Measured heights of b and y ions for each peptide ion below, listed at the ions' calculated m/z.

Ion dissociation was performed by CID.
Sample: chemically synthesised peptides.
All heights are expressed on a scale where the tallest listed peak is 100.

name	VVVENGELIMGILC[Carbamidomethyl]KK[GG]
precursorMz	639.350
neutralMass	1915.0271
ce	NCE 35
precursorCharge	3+
"Peak m/z","abundance (%)","Annotation"
"199.144","7.0","b2"
"261.156","2.0","y1"
"298.213","2.0","b3"
"389.251","1.0","y2"
"416.739","1.0","y6 2+"
"427.255","2.0","b4"
"482.259","4.0","y7 2+"
"538.801","3.0","y8 2+"
"541.298","3.0","b5"
"549.281","8.0","y3"
"595.343","4.0","y9 2+"
"598.320","3.0","b6"
"659.865","2.0","y10 2+"
"662.365","4.0","y4"
"688.375","5.0","y11 2+"
"727.362","2.0","b7"
"745.397","12.0","y12 2+"
"775.449","3.0","y5"
"809.918","29.0","y13 2+"
"828.447","6.0","b15 2+"
"832.471","4.0","y6"
"840.446","1.0","b8"
"859.452","100.0","y14 2+"
"908.987","3.0","y15 2+"
"953.530","3.0","b9"
"963.511","3.0","y7"
"1141.592","1.0","b11"

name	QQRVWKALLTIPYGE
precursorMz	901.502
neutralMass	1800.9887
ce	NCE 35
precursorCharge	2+
"Peak m/z","abundance (%)","Annotation"
"368.145","5.0","y3"
"413.226","2.0","b3"
"465.198","75.0","y4"
"505.798","2.0","b8 2+"
"512.294","5.0","b4"
"552.819","2.0","y10 2+"
"562.340","1.0","b9 2+"
"578.282","11.0","y5"
"612.864","6.0","b10 2+"
"669.406","6.0","b11 2+"
"679.330","3.0","y6"
"695.392","8.0","y12 2+"
"698.373","8.0","b5"
"717.933","3.0","b12 2+"
"773.443","5.0","y13 2+"
"792.414","7.0","y7"
"799.464","5.0","b13 2+"
"826.468","19.0","b6"
"827.975","32.0","b14 2+"
"837.472","7.0","y14 2+"
"976.535","4.0","y9"
"1010.589","12.0","b8"
"1104.630","4.0","y10"
"1123.673","16.0","b9"
"1224.721","9.0","b10"
"1290.709","2.0","y11"
"1337.805","100.0","b11"

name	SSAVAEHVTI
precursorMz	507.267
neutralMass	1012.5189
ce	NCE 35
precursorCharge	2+
"Peak m/z","abundance (%)","Annotation"
"175.071","5.0","b2"
"233.150","28.0","y2"
"246.108","15.0","b3"
"299.663","1.0","y5 2+"
"332.218","3.0","y3"
"341.661","3.0","b7 2+"
"345.177","26.0","b4"
"384.716","1.0","y7 2+"
"391.196","4.0","b8 2+"
"416.214","12.0","b5"
"420.235","13.0","y8 2+"
"441.719","99.0","b9 2+"
"463.751","3.0","y9 2+"
"469.277","16.0","y4"
"545.257","6.0","b6"
"598.320","23.0","y5"
"669.357","80.0","y6"
"682.315","8.0","b7"
"768.425","26.0","y7"
"781.384","65.0","b8"
"839.462","26.0","y8"
"882.432","100.0","b9"

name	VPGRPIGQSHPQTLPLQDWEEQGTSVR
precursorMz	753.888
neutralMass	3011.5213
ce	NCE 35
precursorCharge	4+
"Peak m/z","abundance (%)","Annotation"
"274.187","8.0","y2"
"339.208","5.0","b7 2+"
"361.219","22.0","y3"
"388.698","2.0","y7 2+"
"453.220","4.0","y8 2+"
"462.267","15.0","y4"
"490.272","3.0","b14 3+"
"515.283","2.0","b10 2+"
"519.289","60.0","y5"
"522.623","6.0","b15 3+"
"546.259","8.0","y9 2+"
"560.318","5.0","b16 3+"
"603.773","22.0","y10 2+"
"627.839","2.0","b12 2+"
"641.346","26.0","b18 3+"
"647.347","26.0","y6"
"667.802","3.0","y11 2+"
"678.363","2.0","b13 2+"
"703.373","11.0","b19 3+"
"707.684","9.0","y18 3+"
"724.344","2.0","y12 2+"
"734.905","70.0","b14 2+"
"746.387","12.0","b20 3+"
"772.871","2.0","y13 2+"
"776.390","50.0","y7"
"783.431","9.0","b15 2+"
"789.401","59.0","b21 3+"
"798.388","2.0","y21 3+"
"805.468","1.0","b8"
"832.087","63.0","b22 3+"
"839.973","35.0","b16 2+"
"851.094","46.0","b23 3+"
"879.936","8.0","y15 2+"
"884.777","93.0","b24 3+"
"904.002","68.0","b17 2+"
"905.432","42.0","y8"
"913.788","28.0","b25 3+"
"920.467","2.0","y24 3+"
"946.810","49.0","b26 3+"
"961.516","100.0","b18 2+"
"971.825","3.0","y26 3+"
"1054.555","32.0","b19 2+"
"1091.512","4.0","y9"
"1119.077","21.0","b20 2+"
"1183.598","7.0","b21 2+"
"1206.539","9.0","y10"

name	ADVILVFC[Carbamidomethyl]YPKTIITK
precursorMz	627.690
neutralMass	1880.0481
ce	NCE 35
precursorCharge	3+
"Peak m/z","abundance (%)","Annotation"
"286.140","10.0","b3"
"399.224","12.0","b4"
"400.766","3.0","y7 2+"
"482.297","6.0","y8 2+"
"512.308","15.0","b5"
"562.313","9.0","y9 2+"
"611.376","13.0","b6"
"635.847","29.0","y10 2+"
"685.381","73.0","y11 2+"
"741.923","100.0","y12 2+"
"758.445","2.0","b7"
"798.465","57.0","y13 2+"
"800.524","2.0","y7"
"847.999","18.0","y14 2+"
"905.513","2.0","y15 2+"
"918.475","1.0","b8"

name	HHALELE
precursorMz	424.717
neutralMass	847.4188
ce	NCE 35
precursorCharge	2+
"Peak m/z","abundance (%)","Annotation"
"148.060","46.0","y1"
"261.145","51.0","y2"
"275.125","7.0","b2"
"294.648","9.0","b5 2+"
"346.162","5.0","b3"
"351.190","81.0","b6 2+"
"390.187","9.0","y3"
"459.246","20.0","b4"
"503.271","2.0","y4"
"574.308","2.0","y5"
"588.289","84.0","b5"
"701.373","100.0","b6"

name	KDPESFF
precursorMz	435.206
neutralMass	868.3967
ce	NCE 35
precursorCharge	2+
"Peak m/z","abundance (%)","Annotation"
"166.086","42.0","y1"
"235.616","2.0","b4 2+"
"244.129","4.0","b2"
"313.155","10.0","y2"
"341.182","1.0","b3"
"352.666","4.0","b6 2+"
"400.187","6.0","y3"
"470.225","9.0","b4"
"557.257","12.0","b5"
"626.282","8.0","y5"
"704.325","100.0","b6"

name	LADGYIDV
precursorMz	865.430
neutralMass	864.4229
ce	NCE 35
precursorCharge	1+
"Peak m/z","abundance (%)","Annotation"
"300.155","5.0","b3"
"346.197","3.0","y3"
"509.261","1.0","y4"
"520.240","66.0","b5"
"566.282","2.0","y5"
"633.324","99.0","b6"
"681.309","16.0","y6"
"748.351","100.0","b7"
"752.346","2.0","y7"

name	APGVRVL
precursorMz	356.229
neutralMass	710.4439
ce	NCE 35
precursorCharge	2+
"Peak m/z","abundance (%)","Annotation"
"169.097","10.0","b2"
"272.184","2.0","y5 2+"
"290.682","3.0","b6 2+"
"320.711","100.0","y6 2+"
"325.187","3.0","b4"
"387.271","4.0","y3"
"486.340","1.0","y4"
"543.361","42.0","y5"
"580.357","2.0","b6"
"640.414","3.0","y6"